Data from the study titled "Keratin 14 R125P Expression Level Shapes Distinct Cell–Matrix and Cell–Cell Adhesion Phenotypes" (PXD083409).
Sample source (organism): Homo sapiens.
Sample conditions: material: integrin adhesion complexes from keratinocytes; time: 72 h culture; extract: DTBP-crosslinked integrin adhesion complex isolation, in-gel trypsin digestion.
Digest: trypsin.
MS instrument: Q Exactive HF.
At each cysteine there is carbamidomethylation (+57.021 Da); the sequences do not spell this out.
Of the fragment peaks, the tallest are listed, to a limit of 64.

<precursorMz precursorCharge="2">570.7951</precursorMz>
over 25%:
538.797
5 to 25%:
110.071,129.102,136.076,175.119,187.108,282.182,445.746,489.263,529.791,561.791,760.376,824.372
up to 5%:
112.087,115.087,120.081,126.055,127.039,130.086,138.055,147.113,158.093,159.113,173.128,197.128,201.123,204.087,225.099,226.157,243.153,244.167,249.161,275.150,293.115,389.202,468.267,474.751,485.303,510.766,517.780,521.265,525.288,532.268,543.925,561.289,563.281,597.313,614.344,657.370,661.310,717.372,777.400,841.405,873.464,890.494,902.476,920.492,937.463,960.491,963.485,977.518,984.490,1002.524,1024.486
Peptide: VSIYEAM[+15.9949]RR, 99%
Modifications: oxidation on M7; Formula: C48H81N15O15S; Error: -0.1 ppm; Bond coverage: 5 of 8; Protein: Plectin (PLEC, Q15149); Location: 3506-3514; Measured neutral mass: 1139.576 Da; Stretches of unproven order: Y4-E5, A6-R8
Identified fragments:
112.09 Imm-R-NH3
136.08 Imm-Y
158.09 y1-NH3
159.11 a2
175.12 y1
187.11 b2
243.15 y4-CH4SO^2+
275.15 y4^2+
282.18 b3-H2O
489.26 y8-CH4SO^2+
521.27 y8^2+
532.27 y4-NH3
538.80 parent-CH4SO^2+
561.79 parent-H2O^2+
661.31 y5-NH3
777.40 y6-CH4SO
824.37 y6-NH3
841.41 y6
902.48 b8-CH4SO
937.46 y7-NH3
977.52 y8-CH4SO
1024.49 y8-NH3